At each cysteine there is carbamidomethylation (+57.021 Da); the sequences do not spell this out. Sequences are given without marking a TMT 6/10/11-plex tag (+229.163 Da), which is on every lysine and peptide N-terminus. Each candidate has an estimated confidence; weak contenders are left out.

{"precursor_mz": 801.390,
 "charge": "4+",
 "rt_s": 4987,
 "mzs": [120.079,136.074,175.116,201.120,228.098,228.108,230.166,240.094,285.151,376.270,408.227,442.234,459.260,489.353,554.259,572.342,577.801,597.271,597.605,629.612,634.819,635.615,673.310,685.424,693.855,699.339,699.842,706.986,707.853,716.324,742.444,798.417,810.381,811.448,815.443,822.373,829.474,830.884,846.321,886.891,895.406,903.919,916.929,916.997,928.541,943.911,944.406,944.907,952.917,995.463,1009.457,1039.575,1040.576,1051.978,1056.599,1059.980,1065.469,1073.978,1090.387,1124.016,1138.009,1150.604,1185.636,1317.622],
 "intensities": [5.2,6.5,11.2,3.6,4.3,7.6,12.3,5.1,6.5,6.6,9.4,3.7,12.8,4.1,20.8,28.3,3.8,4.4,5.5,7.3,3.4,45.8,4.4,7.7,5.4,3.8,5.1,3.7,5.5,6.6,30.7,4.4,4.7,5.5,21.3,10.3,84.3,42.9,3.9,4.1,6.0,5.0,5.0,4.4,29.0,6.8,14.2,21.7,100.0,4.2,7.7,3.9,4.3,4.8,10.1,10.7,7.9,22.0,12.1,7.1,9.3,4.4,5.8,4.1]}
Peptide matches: {"RVTNDARENEMDEN[+0.9840]LEQVSGIIGNLR": "99%"}
Modifications: deamidation on N14
Explained intensity: 83%
Protein's organism: Mus musculus
Neutral mass: 3201.531 Da
Residues the ladder does not order: R1-D5, A6-E10, M11-D12, G23-L25
Peak annotations: 175.116 [y1]; 201.120 [internal-VT]; 230.166 [tag ion]; 285.151 [internal-IGN]; 408.227 [b5²⁺]; 442.234 [y4-NH3]; 459.260 [y4]; 554.259 [b12³⁺]; 572.342 [y5]; 577.801 [b8-NH3²⁺]; 597.271 [b13³⁺]; 597.605 [b13³⁺+i]; 634.819 [b9-NH3²⁺]; 635.615 [b14³⁺]; 673.310 [b15³⁺]; 685.424 [y6]; 699.339 [b10-NH3²⁺]; 699.842 [b10-NH3²⁺+i]; 707.853 [b10²⁺]; 716.324 [b16³⁺]; 742.444 [y7]; 798.417 [b5-NH3]; 815.443 [b5]; 822.373 [b12-NH3²⁺]; 829.474 [y8]; 830.884 [b12²⁺]; 886.891 [b13-NH3²⁺]; 895.406 [b13²⁺]; 928.541 [y9]; 943.911 [b14-H2O²⁺]; 944.406 [b14-NH3²⁺]; 944.907 [b14-NH3²⁺+i]; 952.917 [b14²⁺]; 1009.457 [b15²⁺]; 1039.575 [y10-NH3]; 1040.576 [y10-NH3+i]; 1056.599 [y10]; 1065.469 [b16-NH3²⁺]; 1073.978 [b16²⁺]; 1138.009 [b17²⁺]; 1185.636 [y11]

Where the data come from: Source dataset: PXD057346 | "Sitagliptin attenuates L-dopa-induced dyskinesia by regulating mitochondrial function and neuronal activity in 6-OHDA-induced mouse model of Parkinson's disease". This one is from Mus musculus. The sample: run type: fraction series; material: striatum; mixed conditions: vehicle + L-dopa and sitagliptin + L-dopa; fraction: fraction 11. The peptides come from proteins digested with trypsin. Which instrument and fragmentation? Orbitrap Exploris 240 and HCD.